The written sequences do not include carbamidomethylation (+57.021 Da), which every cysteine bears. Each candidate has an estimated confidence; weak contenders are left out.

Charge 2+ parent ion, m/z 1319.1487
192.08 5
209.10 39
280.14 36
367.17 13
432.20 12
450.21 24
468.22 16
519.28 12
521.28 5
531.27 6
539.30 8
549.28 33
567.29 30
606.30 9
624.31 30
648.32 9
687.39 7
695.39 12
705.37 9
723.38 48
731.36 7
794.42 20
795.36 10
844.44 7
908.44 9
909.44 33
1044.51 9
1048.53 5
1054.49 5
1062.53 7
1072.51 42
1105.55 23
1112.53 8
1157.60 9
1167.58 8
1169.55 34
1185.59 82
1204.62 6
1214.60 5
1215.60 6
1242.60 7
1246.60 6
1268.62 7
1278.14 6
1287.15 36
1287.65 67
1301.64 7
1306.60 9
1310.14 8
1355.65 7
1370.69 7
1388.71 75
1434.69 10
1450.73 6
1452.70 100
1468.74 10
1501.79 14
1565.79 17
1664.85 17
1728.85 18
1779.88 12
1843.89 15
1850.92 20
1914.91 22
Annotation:
ion	m/z
y4	519.28
y5 +E	648.32
y6 +M[Oxidation]	795.36
y7 +L	908.44
y9 +GF	1112.53
y10 +G	1169.55
y11 +V	1268.62
y12 +S	1355.65
y13 +P	1452.70
y14 +L	1565.79
y15 +Y	1728.85
y16 +D	1843.89
y17 +A	1914.91
b2 +AH	209.10
b3 +A	280.14
b4 +S	367.17
b5 +T	468.22
b6 +V	567.29
b7 +G	624.31
b8 +V	723.38
b9 +A	794.42
b10 +D	909.44
b11 +Y	1072.51
b12 +L	1185.59
b15 +PSV	1468.74
y6-CH4SO	731.36
y7-CH4SO	844.44
y9-CH4SO	1048.53
y10-CH4SO	1105.55
y11-CH4SO	1204.62
y13-CH4SO	1388.71
y13-H2O	1434.69
y14-CH4SO	1501.79
y15-CH4SO	1664.85
y16-CH4SO	1779.88
y17-CH4SO	1850.92
b5-H2O	450.21
b6-H2O	549.28
b7-H2O	606.30
b8-H2O	705.37
b11-H2O	1054.49
b12-H2O	1167.58
b15-H2O	1450.73
a6	539.30
a8	695.39
a11	1044.51
a12	1157.60
prec-CH4SO 2+	1287.15
prec-H2O 2+	1310.14
prec-CH4SO 2+ isotope	1287.65
Peptide matches:
#1 AHASTVGVADYLPSVGGFLM[Oxidation]EKEDK (near certain, 99%)
Modified residues: oxidation on M20
Calculated mass: 2636.2792 Da

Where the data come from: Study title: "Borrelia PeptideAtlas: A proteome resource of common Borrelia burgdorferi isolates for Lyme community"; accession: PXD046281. The sample is from Borreliella burgdorferi. Experimental condition: run type: fraction series; strain: B31-5A4; extract: total proteome, high pH reversed-phase fractionation; fraction: fraction 6.